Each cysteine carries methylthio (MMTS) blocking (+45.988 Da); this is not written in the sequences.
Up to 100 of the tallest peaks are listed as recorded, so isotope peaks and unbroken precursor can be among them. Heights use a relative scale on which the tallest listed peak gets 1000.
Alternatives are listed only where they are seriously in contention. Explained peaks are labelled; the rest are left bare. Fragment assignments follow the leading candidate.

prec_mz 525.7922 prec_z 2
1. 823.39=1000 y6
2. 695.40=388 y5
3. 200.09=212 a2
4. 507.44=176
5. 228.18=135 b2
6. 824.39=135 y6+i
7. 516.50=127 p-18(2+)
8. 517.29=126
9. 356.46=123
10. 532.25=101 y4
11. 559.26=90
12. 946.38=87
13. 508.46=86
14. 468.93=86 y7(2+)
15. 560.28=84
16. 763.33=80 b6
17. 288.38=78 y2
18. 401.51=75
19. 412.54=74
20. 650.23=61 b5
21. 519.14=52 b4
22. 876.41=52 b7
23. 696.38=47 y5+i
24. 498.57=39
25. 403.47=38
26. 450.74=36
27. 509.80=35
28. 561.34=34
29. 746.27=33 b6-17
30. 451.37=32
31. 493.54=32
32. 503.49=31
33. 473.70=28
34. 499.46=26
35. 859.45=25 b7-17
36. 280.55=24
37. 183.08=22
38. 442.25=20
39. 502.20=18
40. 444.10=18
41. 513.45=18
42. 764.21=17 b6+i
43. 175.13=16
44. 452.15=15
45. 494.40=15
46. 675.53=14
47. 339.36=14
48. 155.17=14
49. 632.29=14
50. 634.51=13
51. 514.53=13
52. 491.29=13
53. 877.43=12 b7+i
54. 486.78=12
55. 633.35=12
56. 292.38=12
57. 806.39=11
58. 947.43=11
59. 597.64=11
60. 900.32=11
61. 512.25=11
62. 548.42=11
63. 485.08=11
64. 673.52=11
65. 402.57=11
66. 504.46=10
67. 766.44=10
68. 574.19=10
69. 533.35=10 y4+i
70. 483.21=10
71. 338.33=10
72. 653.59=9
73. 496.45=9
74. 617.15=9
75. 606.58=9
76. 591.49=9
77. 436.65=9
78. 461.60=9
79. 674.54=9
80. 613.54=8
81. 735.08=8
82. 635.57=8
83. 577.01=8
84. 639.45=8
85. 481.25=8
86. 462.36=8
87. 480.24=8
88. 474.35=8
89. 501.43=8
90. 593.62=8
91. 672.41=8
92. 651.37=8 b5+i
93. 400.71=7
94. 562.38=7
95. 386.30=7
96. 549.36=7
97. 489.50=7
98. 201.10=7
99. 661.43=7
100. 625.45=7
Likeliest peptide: NIQYMLLR
Match confidence: almost certain, 99%
Other possibilities: none in contention
Mods: none
Calculated mass: 1049.5692 Da
Mass error: +0.6 ppm
Cleavages seen: 7 of 7
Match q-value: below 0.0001
Organism: Bemisia tabaci
Observed mass: 1049.570 Da
Residues whose order the peaks leave open: none

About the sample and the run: The sample was prepared from Bemisia tabaci. Adults ground in liquid nitrogen, TCA-acetone precipitation, urea solubilisation, DTT reduction, MMTS blocking, trypsin digestion, SPE desalting; nanoLC C18 on LTQ Orbitrap Velos, top-10 DDA, triplicate injections with blanks. The digestion used trypsin. Mass spectrometer used: LTQ Orbitrap Velos. Fragments were measured at unit resolution, so match them within 0.5 m/z.